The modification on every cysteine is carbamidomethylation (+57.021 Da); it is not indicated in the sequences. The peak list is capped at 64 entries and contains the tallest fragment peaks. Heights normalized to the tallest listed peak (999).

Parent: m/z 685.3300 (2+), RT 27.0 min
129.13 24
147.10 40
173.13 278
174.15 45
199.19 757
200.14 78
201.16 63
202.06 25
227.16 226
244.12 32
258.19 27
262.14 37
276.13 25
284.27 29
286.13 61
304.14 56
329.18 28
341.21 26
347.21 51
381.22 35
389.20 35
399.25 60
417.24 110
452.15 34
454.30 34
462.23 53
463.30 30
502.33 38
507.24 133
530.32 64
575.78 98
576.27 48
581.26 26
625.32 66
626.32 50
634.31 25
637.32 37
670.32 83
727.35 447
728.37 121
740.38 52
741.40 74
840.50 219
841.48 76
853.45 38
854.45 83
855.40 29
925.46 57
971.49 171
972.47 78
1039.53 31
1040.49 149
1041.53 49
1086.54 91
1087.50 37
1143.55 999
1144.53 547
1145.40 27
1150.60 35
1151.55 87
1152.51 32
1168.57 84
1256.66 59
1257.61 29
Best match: LIGDMIGYCAEK (prob. 0.99)
Modifications: only the fixed ones
Molecular formula: C59H96N14O19S2
Monoisotopic mass: 1368.6418 Da
Precursor mass error: +2.7 ppm
Explained intensity: 68%
Cleavages seen: 11 of 11
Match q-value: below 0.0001
Protein: Methylmalonyl-CoA mutase, large subunit (Nmar_0954, A9A2D9)
Taxon: Nitrosopumilus maritimus
Fragment matches:
129.13 24 y1-H2O
147.10 40 y1
173.13 278 unknown
174.15 45 unknown
199.19 757 a2
200.14 78 unknown
201.16 63 unknown
202.06 25 unknown
227.16 226 b2
244.12 32 unknown
258.19 27 y2-H2O
262.14 37 unknown
276.13 25 y2
284.27 29 b3
286.13 61 unknown
304.14 56 unknown
329.18 28 y3-H2O
341.21 26 unknown
347.21 51 y3
381.22 35 b4-H2O
389.20 35 unknown
399.25 60 b4
417.24 110 unknown
452.15 34 unknown
454.30 34 unknown
462.23 53 unknown
463.30 30 unknown
502.33 38 a5
507.24 133 y4
530.32 64 b5
575.78 98 unknown
576.27 48 unknown
581.26 26 unknown
625.32 66 b6-H2O
626.32 50 unknown
634.31 25 unknown
637.32 37 unknown
670.32 83 y5
727.35 447 y6
728.37 121 y6 13C
740.38 52 unknown
741.40 74 unknown
840.50 219 y7
841.48 76 y7 13C
853.45 38 unknown
854.45 83 unknown
855.40 29 unknown
925.46 57 unknown
971.49 171 y8
972.47 78 y8 13C
1039.53 31 unknown
1040.49 149 unknown
1041.53 49 unknown
1086.54 91 y9
1087.50 37 y9 13C
1143.55 999 y10
1144.53 547 y10 13C
1145.40 27 unknown
1150.60 35 unknown
1151.55 87 unknown
1152.51 32 unknown
1168.57 84 unknown
1256.66 59 y11
1257.61 29 y11 13C

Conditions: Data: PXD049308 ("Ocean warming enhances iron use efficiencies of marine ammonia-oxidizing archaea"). Sample origin: Nitrosopumilus maritimus SCM1. The sample: strain: SCM1; material: whole cells; medium: trace metal clean medium with 1 mM ammonia. The digestion used trypsin. Which instrument? Orbitrap Fusion. Expect fragment mass errors of up to 0.5 m/z.